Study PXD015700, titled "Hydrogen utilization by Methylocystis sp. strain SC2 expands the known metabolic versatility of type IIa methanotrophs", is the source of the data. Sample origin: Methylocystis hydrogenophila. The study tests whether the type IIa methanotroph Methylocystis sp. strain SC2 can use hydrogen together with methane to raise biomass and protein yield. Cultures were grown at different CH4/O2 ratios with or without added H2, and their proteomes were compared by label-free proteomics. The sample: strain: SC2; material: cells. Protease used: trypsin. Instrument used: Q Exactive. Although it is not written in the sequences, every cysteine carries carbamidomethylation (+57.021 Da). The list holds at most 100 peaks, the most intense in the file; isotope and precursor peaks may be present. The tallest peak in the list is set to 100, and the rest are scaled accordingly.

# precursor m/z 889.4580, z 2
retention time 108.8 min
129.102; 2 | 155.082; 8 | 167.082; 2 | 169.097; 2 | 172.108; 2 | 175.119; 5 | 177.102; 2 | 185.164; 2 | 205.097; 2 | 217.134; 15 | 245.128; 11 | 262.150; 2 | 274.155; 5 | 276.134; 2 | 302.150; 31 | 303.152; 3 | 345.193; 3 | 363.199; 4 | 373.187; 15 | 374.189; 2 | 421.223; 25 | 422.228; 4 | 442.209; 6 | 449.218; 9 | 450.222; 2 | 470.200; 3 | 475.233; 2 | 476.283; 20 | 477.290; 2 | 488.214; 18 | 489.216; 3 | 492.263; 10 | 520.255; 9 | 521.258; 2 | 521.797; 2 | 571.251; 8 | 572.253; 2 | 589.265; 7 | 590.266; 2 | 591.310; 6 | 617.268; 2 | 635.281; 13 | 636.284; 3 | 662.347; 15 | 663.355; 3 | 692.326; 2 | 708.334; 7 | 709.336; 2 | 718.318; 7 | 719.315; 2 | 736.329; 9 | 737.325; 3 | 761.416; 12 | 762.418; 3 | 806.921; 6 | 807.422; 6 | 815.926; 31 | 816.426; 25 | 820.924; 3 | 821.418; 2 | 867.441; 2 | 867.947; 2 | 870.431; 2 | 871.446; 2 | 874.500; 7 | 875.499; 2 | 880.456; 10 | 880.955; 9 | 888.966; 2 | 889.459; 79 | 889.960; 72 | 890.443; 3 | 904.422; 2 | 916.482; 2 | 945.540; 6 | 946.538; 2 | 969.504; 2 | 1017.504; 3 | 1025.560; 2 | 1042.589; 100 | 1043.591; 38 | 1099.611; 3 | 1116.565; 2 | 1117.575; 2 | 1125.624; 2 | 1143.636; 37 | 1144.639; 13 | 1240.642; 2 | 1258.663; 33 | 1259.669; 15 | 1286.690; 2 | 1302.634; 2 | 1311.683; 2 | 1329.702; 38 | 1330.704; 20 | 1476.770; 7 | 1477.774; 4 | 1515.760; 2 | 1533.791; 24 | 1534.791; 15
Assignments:
y1 +R 175.119
y2 +S 262.150
y3 +T 363.199
y4 +L 476.283
y5 +D 591.310
y6 +A 662.347
y7 +V 761.416
y8 +L 874.500
y9 +A 945.540
y10 +P 1042.589
y10 2+ 521.797
y11 +T 1143.636
y12 +D 1258.663
y13 +A 1329.702
y14 +F 1476.770
y15 +G 1533.791
y16 2+ +P 815.926
b2 +FP 245.128
b3 +G 302.150
b4 +F 449.218
b5 +A 520.255
b6 +D 635.281
b7 +T 736.329
b9 +PA 904.422
b10 +L 1017.504
b11 +V 1116.565
b13 +AD 1302.634
y10-NH3 1025.560
y11-H2O 1125.624
y13-H2O 1311.683
y16-H2O 2+ 806.921
b6-H2O 617.268
b7-H2O 718.318
a2 217.134
a3 274.155
a4 421.223
a5 492.263
a7 708.334
parent-H2O 2+ 880.456
parent 2+ 889.459
internal PG 155.082
internal PA 169.097
internal GF-CO 177.102
internal GF 205.097
internal GFA 276.134
internal PGFA 373.187
internal PGFAD 488.214
internal PGFADT 589.265
b3 isotope 303.152
internal PGFA isotope 374.189
a4 isotope 422.228
b4 isotope 450.222
y4 isotope 477.290
internal PGFAD isotope 489.216
b5 isotope 521.258
internal PGFADT isotope 590.266
b6 isotope 636.284
y6 isotope 663.355
a7 isotope 709.336
b7-H2O isotope 719.315
y7 isotope 762.418
y16-H2O 2+ isotope 807.422
y16 2+ isotope 816.426
y8 isotope 875.499
parent-H2O 2+ isotope 880.955
parent 2+ isotope 889.960
y9 isotope 946.538
y10 isotope 1043.591
b11 isotope 1117.575
y11 isotope 1144.639
y12 isotope 1259.669
y13 isotope 1330.704
y14 isotope 1477.774
y15 isotope 1534.791
Top hit: FPGFADTPALVADLTSR
Estimated confidence: very high
Formula: C81H124N20O25
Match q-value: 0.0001
Neutral mass: 1776.901 Da